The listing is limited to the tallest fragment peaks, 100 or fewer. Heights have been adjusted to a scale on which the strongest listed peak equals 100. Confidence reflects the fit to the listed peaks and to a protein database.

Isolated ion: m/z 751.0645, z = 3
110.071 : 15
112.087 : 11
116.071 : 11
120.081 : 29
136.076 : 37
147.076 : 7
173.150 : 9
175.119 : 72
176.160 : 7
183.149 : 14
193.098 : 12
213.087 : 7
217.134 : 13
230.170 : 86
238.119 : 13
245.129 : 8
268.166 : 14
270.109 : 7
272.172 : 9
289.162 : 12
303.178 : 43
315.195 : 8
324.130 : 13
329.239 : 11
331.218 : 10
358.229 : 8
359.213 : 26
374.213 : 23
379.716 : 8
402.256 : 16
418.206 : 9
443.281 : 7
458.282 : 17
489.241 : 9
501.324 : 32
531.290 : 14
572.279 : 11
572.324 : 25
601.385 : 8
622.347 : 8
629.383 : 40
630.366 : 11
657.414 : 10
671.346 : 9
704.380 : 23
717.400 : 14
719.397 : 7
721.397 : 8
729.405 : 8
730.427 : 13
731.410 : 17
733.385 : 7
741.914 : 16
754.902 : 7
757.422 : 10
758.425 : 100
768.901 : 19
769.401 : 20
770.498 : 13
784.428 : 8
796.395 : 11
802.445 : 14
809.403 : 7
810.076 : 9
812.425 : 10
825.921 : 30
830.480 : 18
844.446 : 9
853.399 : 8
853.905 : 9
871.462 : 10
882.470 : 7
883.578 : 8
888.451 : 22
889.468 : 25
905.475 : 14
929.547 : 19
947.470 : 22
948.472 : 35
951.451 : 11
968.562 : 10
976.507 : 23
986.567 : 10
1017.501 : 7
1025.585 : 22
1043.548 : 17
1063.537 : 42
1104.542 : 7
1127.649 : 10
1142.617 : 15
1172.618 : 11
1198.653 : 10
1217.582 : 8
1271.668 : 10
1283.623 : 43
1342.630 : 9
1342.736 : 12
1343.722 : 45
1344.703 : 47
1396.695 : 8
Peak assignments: y1 +R (175.119), y2 +N (289.162), y3 +E (418.206), y4 +L (531.290), y6 +SI (731.410), y7 +A (802.445), y8 +S (889.468), y9 +S (976.507), y10 +S (1063.537), y12 +GY (1283.623), y13 +L (1396.695), b2 +(+229.16)-AT (402.256), b3 +V (501.324), b4 +Q (629.383), b5 +E (758.425), b7 +PL (968.562), b8 +G (1025.585), y7-H2O (784.428), y8-H2O (871.462), b11-H2O (1344.703), a4 (601.385), a5 (730.427), internal PLG (268.166), imm. R-NH3 (112.087), imm. Y (136.076), tag ion (230.170)
Candidates:
- (+229.16)-ATVQEPLGYSSSASILENR, probability 0.99
Chemical formula: C94[13C]4H160N25[15N]O34
Share of listed intensity explained: 42%
Bond coverage: 16 of 18
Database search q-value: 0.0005
Source protein: LabA-like protein LalA (lalA, Q31P46)
Taxon: Synechococcus elongatus
Measured neutral mass: 2250.172 Da
Order taken from the database: A1-T2, S14-I15

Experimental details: Organism of origin: Synechococcus elongatus PCC 7942 = FACHB-805. Digestion: trypsin. Acquisition: HCD on Orbitrap Fusion Lumos.